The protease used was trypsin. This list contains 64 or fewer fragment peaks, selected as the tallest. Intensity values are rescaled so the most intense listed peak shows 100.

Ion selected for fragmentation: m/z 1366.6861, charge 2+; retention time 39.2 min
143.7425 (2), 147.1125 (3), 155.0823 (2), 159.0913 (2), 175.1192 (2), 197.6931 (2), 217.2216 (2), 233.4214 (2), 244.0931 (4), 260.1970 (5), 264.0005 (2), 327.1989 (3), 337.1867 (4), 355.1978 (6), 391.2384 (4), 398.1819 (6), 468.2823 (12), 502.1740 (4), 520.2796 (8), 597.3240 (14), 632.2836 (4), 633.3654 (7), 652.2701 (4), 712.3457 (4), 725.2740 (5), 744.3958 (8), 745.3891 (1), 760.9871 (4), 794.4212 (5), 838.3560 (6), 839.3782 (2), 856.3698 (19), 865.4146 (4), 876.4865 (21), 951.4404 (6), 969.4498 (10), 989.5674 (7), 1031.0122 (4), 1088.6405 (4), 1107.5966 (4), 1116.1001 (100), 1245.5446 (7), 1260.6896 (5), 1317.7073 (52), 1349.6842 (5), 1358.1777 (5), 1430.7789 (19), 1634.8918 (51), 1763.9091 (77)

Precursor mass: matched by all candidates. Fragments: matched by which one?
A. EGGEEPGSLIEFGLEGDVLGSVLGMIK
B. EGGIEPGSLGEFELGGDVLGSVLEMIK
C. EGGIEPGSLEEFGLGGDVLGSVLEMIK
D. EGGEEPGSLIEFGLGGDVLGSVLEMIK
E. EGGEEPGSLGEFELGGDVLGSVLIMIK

Candidate D: EGGEEPGSLIEFGLGGDVLGSVLEMIK. Matched b and y ions stand at 14 for A, 12 for B, 17 for C, 19 for D and 7 for E.

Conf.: high, 99%
Fragment annotation: 1116.1001 is y22^2, 1763.9091 is y17, 1317.7073 is y13, 1634.8918 is y16, 876.4865 is y8, 1430.7789 is y14, 856.3698 is b9, 597.3240 is PGSLIE internal, 468.2823 is PGSLI internal, 969.4498 is b10, 520.2796 is y4, 633.3654 is y5, 1245.5446 is b12, 989.5674 is y9, 355.1978 is PGSL internal, 951.4404 is b10-H2O, 838.3560 is b9-H2O, 260.1970 is y2, 1260.6896 is y12, 1358.1777 is precursor-NH3^2, 725.2740 is b8-H2O, 1107.5966 is y22-NH3^2, 1088.6405 is y10, 502.1740 is b5, 244.0931 is b3, 391.2384 is y3, 147.1125 is y1, 155.0823 is PG internal